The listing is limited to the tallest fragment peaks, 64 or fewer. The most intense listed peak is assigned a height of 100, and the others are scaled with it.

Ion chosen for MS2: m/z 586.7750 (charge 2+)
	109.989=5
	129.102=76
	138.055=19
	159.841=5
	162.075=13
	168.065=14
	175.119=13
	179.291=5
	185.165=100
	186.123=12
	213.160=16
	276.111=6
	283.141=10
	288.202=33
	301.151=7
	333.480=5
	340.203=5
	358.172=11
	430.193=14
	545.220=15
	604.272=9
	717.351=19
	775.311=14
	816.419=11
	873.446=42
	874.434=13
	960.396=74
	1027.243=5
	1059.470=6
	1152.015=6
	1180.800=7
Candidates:
  LVGQTEDEN[-17.0265]GK (75%)
  anything else (25%)
Measured neutral mass: 1171.535 Da
What each peak is: y1-H2O at 129.102, a2 at 185.165, y2-H2O at 186.123, b2 at 213.160, y3-H2O at 283.141, y3 at 301.151, y4 at 430.193, y5 at 545.220, y7 at 775.311, y9 at 960.396, y10 at 1059.470

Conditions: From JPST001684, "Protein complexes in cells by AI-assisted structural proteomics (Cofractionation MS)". Species of origin: Bacillus subtilis subsp. subtilis str. 168. enzyme=trypsin. Note that the instrument was Q Exactive.